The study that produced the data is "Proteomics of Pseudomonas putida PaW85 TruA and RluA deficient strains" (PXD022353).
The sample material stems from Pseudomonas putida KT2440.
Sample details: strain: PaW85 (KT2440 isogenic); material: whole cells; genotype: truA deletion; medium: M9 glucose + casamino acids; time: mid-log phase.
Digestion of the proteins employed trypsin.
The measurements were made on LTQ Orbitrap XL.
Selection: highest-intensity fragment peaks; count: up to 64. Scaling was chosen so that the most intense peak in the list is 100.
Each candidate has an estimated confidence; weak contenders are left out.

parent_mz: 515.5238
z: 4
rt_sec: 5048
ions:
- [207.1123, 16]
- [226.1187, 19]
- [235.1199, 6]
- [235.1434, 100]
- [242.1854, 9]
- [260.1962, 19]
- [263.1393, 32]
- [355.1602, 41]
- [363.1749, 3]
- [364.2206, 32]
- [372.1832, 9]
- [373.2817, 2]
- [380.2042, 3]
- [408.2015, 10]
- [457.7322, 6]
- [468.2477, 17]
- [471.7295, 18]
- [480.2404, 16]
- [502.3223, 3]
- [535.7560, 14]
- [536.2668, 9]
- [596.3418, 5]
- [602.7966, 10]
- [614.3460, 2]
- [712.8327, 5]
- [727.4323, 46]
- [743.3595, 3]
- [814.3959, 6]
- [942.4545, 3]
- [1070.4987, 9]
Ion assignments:
- y2, 260.20
- y3, 373.28
- y4, 502.32
- y6, 727.43
- y6²⁺, 364.22
- b2, 263.14
- b12²⁺, 602.80
- y2-H2O, 242.19
- a2, 235.14
- internal QP, 226.12
- internal HP, 235.12
- internal PQE, 355.16
- internal PQEL, 468.25
- internal PQELK, 596.34
Likeliest peptide: VYAGAAHPHTAQQPQELKI
Certainty: high
Also possible: nothing close
Molecular formula: C92H143N27O27; Error: +0.7 ppm; Backbone bonds with an ion: 6 of 18; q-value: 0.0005; Protein match: Large ribosomal subunit protein uL13 (rplM, Q88N97); Protein positions: 124-142; Organism: Pseudomonas putida; Order taken from the database: V1-Y2, A3-Q12, P14-Q15, K18-I19